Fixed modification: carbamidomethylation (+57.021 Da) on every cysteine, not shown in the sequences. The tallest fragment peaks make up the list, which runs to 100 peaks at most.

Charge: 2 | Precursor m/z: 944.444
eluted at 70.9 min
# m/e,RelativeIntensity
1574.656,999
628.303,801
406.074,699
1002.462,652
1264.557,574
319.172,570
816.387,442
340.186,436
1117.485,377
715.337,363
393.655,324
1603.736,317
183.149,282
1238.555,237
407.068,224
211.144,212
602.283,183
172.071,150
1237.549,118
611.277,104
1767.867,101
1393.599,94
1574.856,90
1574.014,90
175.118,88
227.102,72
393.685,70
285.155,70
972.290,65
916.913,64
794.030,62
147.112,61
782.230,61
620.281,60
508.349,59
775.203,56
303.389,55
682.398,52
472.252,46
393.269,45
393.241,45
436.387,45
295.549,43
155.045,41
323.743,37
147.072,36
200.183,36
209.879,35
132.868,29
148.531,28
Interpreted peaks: 155.045 -> b2-NH3, 172.071 -> b2, 175.118 -> y1, 183.149 -> int(LP-CO), 211.144 -> int(LP), 285.155 -> b3, 319.172 -> y3, 340.186 -> int(PLE), 602.283 -> int(PLEFD), 611.277 -> y6-NH3, 628.303 -> y6, 715.337 -> y7, 816.387 -> y8, 1002.462 -> y9, 1117.485 -> y10, 1264.557 -> y11, 1393.599 -> y12, 1603.736 -> y14
Peptide call: GNLPLEFDWTSPPDGSR
Probability: 99%
Close rivals: none found
Modifications: none
Calculated monoisotopic mass: 1886.8799 Da
Matched intensity: 59%
Bond coverage: 11 of 16
Cleavage: one end was not made by the enzyme

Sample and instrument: The sample was prepared from Schistosoma mansoni. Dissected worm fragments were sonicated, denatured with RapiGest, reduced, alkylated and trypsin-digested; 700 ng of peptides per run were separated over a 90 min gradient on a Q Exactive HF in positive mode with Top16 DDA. The sample: material: esophageal fragment of adult worm; time: adult, 45 days after mouse infection. The proteins were cleaved with trypsin. What were the spectra measured on? Q Exactive HF.